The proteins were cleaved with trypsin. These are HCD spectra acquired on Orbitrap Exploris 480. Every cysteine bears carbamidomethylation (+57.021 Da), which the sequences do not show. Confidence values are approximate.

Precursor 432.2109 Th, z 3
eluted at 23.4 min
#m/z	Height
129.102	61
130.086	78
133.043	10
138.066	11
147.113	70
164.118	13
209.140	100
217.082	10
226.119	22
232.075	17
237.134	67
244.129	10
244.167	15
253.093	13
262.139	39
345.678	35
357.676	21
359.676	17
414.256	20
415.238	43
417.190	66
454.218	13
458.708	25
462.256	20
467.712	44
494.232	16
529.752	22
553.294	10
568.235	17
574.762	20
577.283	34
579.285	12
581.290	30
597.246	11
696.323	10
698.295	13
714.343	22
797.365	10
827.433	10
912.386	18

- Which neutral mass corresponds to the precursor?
  (m/z − 1.00728) × 3 = 1293.611 Da.

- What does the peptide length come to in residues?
  11 amino acid residues.

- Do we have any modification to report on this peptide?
  No, nothing to report.

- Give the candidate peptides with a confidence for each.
  HVACLHDTVDK - 0.99

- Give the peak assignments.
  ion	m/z
y1-H2O	129.102
y1-NH3	130.086
imm. C(cam)	133.043
y1	147.113
a2	209.140
internal-DT	217.082
internal-AC	232.075
b2	237.134
y2-H2O	244.129
internal-HD	253.093
y2	262.139
y6++	357.676
b6++	359.676
b7++	417.190
b8-H2O++	458.708
y4	462.256
b8++	467.712
y8++	494.232
y9++	529.752
a5	553.294
b10++	574.762
y5	577.283
y10++	579.285
b5	581.290
y6	714.343
y7	827.433

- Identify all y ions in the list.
  y1, y2, y4, y5, y6, y7, y8, y9 and y10.

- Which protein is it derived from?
  LOW QUALITY PROTEIN: kinesin-like protein Klp61F (LOC113501832, A0A7E5WE16), residues 510 to 520.

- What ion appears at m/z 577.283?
  m/z 577.283 is assigned as y5, that is, the last 5 residues (DTVDK), charge 1+.